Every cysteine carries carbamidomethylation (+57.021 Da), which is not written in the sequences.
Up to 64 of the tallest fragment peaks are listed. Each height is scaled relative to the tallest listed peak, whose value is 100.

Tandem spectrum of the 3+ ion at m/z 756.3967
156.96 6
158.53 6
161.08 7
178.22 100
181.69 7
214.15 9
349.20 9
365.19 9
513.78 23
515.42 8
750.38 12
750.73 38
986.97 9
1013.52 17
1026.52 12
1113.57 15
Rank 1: QIEELKGQEVSPK[+114.0429]VYFMK
Conf.: 40%
Alternative assignments: QIEELKGQEVSPKVYFMK[+114.0429] (20%); something unlisted (40%)
The site of the modification is ambiguous.
Peak annotations for the leading candidate: 1026.52: y7, 513.78: y7++, 1113.57: y8, 1013.52: y16++, 214.15: a2, 750.38: precursor-H2O+++, 750.73: precursor-NH3+++

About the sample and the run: Species sampled: Homo sapiens. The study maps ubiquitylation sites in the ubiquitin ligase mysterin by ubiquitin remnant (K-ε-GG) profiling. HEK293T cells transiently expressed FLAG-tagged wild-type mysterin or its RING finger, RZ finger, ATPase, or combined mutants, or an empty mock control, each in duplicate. Conditions of this sample: strain: HEK293T; material: cells; extract: K-ε-GG ubiquitin remnant peptide enrichment. The digest was prepared with trypsin. Instrument: Orbitrap Fusion Lumos (fragmentation by HCD).